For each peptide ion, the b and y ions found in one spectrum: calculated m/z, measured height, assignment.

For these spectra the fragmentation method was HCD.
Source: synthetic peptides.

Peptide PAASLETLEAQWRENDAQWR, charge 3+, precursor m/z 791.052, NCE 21
169.097 = 12 "b2+"
240.134 = 12 "b3+"
791.897 = 100 "b14++"
794.866 = 12 "y12++"
901.932 = 12 "y14++"
966.453 = 25 "y15++"
1022.995 = 12 "y16++"
1066.511 = 12 "y17++"
1102.030 = 38 "y18++"

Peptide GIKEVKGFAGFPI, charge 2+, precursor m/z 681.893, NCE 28
171.113 = 1 "b2+"
229.155 = 100 "y2+"
299.208 = 1 "b3+"
376.223 = 5 "y3+"
428.250 = 3 "b4+"
504.282 = 4 "y5+"
527.319 = 4 "b5+"
567.819 = 5 "b11++"
596.840 = 5 "y11++"
616.345 = 7 "b12++"
655.414 = 2 "b6+"
836.466 = 3 "y8+"
859.504 = 3 "b8+"
930.541 = 3 "b9+"
935.535 = 2 "y9+"
987.562 = 3 "b10+"
1064.578 = 3 "y10+"
1134.631 = 42 "b11+"

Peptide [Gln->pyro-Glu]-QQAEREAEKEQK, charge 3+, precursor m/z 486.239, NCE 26
147.113 = 20 "y1+"
240.098 = 70 "b2+"
266.658 = 13 "y4++"
275.171 = 32 "y2+"
298.643 = 3 "b5++"
311.135 = 28 "b3+"
331.179 = 4 "y5++"
363.164 = 12 "b6++"
366.698 = 30 "y6++"
398.683 = 3 "b7++"
404.214 = 11 "y3+"
431.219 = 2 "y7++"
440.178 = 5 "b4+"
509.270 = 45 "y8++"
527.252 = 2 "b9++"
532.309 = 20 "y4+"
573.791 = 48 "y9++"
591.773 = 79 "b10++"
596.279 = 10 "b5+"
609.310 = 100 "y10++"
655.802 = 24 "b11++"
661.352 = 22 "y5+"
725.321 = 26 "b6+"
732.389 = 7 "y6+"
796.358 = 13 "b7+"
861.431 = 2 "y7+"
925.401 = 22 "b8+"
1053.496 = 2 "b9+"

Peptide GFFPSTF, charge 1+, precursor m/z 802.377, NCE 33
166.086 = 8 "y1+"
205.097 = 12 "b2+"
267.134 = 47 "y2+"
352.166 = 9 "b3+"
354.166 = 17 "y3+"
451.219 = 100 "y4+"
598.287 = 18 "y5+"